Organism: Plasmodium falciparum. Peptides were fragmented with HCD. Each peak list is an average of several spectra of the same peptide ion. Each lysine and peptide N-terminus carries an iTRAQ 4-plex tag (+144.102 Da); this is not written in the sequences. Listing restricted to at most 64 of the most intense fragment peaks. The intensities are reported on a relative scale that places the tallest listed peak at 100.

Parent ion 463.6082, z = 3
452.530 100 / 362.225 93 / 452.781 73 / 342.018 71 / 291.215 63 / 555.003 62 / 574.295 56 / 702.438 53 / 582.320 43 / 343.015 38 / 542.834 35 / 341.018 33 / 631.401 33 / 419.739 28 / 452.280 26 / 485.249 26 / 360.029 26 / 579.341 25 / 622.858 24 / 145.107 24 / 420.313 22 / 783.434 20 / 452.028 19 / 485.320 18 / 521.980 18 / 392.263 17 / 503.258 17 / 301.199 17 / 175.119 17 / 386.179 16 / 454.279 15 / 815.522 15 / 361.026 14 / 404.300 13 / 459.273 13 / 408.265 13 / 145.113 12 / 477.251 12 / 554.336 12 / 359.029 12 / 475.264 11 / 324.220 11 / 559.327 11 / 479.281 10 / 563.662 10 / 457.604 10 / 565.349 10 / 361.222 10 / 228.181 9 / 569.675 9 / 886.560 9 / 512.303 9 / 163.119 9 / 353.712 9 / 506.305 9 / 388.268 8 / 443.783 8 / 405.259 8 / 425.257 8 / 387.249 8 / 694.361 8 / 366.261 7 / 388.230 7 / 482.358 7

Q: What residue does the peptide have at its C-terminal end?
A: R, that is, arginine.

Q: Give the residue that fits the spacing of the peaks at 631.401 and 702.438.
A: The gap is 71.037, which matches alanine (A), residue mass 71.037.

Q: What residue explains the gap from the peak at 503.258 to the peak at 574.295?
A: The spacing comes out at 71.037. That corresponds to alanine (A), residue mass 71.037.

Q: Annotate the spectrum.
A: tag ion at 145.107 | y1+ at 175.119 | b3-H2O+ at 386.179 | y6++ at 408.265 | y7++ at 443.783 | prec-H2O+++ at 457.604 | a4+ at 475.264 | b4-H2O+ at 485.249 | b4+ at 503.258 | b9++ at 559.327 | y10++ at 565.349 | b5+ at 574.295 | y4+ at 631.401 | y5+ at 702.438 | y6+ at 815.522 | y7+ at 886.560

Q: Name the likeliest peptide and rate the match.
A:
* DGSVAIASKPR | 0.99

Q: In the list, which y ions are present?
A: y1, y4, y5, y6, y7 and y10.

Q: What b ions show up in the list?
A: b4, b5 and b9.

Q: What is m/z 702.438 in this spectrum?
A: Assignment for m/z 702.438: y5+, i.e. the last 5 residues (ASKPR), charge 1+.